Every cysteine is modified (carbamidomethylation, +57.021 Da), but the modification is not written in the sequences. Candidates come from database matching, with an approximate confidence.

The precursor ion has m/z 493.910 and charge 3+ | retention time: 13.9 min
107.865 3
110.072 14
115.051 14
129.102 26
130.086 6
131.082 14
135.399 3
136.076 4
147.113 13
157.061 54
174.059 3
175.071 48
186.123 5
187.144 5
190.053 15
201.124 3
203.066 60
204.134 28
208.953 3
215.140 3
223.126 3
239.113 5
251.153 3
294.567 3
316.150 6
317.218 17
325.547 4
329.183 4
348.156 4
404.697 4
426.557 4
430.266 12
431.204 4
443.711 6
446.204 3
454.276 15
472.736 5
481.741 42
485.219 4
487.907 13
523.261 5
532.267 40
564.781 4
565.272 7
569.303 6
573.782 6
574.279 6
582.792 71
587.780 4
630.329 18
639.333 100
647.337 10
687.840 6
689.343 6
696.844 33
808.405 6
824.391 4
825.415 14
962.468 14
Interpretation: SDLTTHQQDHLGK
Confidence: 0.99
Lower-ranked matches: none
Formula: C61H98N20O23; Explained intensity: 74%; Bonds covered: 11 of 12; Neutral mass: 1478.708 Da
Peak annotations:
ion	m/z
H immonium	110.07
y1-H2O	129.10
y1-NH3	130.09
y1	147.11
a2	175.07
y2-H2O	186.12
internal-LT-CO	187.14
b2	203.07
y2	204.13
internal-LT	215.14
internal-TH	239.11
b3	316.15
y3	317.22
y7-NH3(2+)	404.70
y11(3+)	426.56
y4	454.28
y8-H2O(2+)	472.74
y8(2+)	481.74
parent-H2O(3+)	487.91
y9-H2O(2+)	523.26
y9(2+)	532.27
y5	569.30
y10-H2O(2+)	573.78
y10-NH3(2+)	574.28
y10(2+)	582.79
y11-H2O(2+)	630.33
y11(2+)	639.33
y12-H2O(2+)	687.84
y12(2+)	696.84
y7	825.42

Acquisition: The biological material was derived from Homo sapiens. The protein sample was treated with trypsin for digestion. Note that fragmentation was by HCD.